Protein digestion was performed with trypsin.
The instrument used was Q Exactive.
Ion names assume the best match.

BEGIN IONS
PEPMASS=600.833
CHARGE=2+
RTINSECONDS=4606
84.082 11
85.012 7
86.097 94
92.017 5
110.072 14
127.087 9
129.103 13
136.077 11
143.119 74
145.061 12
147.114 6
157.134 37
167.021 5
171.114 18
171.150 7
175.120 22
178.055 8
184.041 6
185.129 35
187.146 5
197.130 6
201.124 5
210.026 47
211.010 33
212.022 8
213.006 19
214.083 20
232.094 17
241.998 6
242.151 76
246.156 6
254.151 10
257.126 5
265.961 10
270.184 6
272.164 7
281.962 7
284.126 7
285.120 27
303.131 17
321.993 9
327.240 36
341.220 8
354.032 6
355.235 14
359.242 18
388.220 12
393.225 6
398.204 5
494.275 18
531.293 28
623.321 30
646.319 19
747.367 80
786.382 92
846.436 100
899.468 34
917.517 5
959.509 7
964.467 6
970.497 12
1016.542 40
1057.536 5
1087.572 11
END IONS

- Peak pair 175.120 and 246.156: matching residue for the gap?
  The observed gap, 71.036, agrees with the residue mass of alanine (A), 71.037.

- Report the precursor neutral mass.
  The calculation (m/z − 1.00728) × 2 returns 1199.651 Da.

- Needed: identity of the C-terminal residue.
  Arginine, i.e. R.

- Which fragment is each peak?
  y1+ = 175.12; y2+ = 246.16; y3+ = 359.24; y5+ = 531.29; y6+ = 646.32; y7+ = 747.37; y8+ = 846.44; y10+ = 1016.54; y11+ = 1087.57; b2+ = 185.13; b3+ = 242.15; b4+ = 355.24; a2+ = 157.13; a4+ = 327.24; internal GI-CO = 143.12; internal GI = 171.11; internal VT = 201.12; internal GIV = 270.18; internal AGIV = 341.22; imm. L/I = 86.10

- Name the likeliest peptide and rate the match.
  LAGIVTDGDLAR (99%)
Likely also present: SGSALYETFAR (2+), giving b2+ = 145.06; b3+ = 232.09; b4+ = 303.13; y3+ = 393.23; y4+ = 494.28; y5+ = 623.32; y6+ = 786.38; y7+ = 899.47; y8+ = 970.50; y9+ = 1057.54